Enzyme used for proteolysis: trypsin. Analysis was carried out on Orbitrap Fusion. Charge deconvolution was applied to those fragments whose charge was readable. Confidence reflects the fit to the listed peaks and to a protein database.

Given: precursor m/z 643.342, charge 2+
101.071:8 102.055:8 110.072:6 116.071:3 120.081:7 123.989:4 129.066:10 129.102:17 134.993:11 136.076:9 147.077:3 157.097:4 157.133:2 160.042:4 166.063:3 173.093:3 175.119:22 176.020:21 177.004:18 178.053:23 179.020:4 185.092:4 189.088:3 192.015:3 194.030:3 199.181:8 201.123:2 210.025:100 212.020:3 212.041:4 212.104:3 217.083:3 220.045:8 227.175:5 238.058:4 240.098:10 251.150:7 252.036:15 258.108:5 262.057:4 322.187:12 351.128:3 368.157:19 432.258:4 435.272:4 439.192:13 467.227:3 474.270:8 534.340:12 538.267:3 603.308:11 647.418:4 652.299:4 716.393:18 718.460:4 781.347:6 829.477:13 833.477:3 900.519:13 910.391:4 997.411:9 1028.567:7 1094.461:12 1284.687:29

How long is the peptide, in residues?
It contains 11 residues.

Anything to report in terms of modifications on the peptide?
No, none.

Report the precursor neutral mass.
Take the m/z, subtract 1.00728, multiply what remains by 2, and you get 1284.669 Da.

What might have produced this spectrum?
EQQALIEAIDR (prob. 99%)

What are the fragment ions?
101.07,imm Q
102.06,a1
175.12,y1
240.10,b2-H2O
258.11,b2
368.16,b3-H2O
439.19,b4-H2O
474.27,y4
603.31,y5
716.39,y6
829.48,y7
900.52,y8
1028.57,y9